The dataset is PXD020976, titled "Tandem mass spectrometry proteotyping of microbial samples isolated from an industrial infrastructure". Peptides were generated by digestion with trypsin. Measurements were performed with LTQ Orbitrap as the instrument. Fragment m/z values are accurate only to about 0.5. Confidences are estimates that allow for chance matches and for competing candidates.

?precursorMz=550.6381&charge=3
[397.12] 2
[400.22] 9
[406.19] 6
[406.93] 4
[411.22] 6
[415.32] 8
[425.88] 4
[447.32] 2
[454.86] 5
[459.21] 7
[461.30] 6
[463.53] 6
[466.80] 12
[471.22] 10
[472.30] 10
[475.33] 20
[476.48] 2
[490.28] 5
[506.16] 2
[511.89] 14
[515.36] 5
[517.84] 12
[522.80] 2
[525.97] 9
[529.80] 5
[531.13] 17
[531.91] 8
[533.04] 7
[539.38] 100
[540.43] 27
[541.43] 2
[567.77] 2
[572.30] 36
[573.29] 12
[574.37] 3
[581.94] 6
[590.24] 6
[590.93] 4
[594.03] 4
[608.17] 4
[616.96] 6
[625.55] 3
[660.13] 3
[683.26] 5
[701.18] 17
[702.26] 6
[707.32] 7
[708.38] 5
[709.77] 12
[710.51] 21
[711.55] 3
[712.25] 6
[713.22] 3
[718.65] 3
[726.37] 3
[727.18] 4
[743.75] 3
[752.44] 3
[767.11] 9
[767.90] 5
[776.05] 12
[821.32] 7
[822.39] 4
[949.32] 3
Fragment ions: 400.22 y4 | 471.22 y5 +A | 572.30 y6 +T | 701.18 y7 +E | 415.32 y8^2 +Q | 472.30 y9^2 +N | 776.05 y14^2 | 517.84 y14^3 | 707.32 b6 | 821.32 b7 +N | 475.33 b8^2 +Q | 539.38 b9^2 +E | 590.24 b10^2 +T | 573.29 y6 iso1 | 702.26 y7 iso1 | 822.39 b7 iso1
Possible identities:
* VPLHFLNQETAPGVK: very strong
Chemical formula: C76H120N20O21; Matched intensity: 49%; Bonds covered: 7 of 14; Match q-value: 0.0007; Measured neutral mass: 1648.892 Da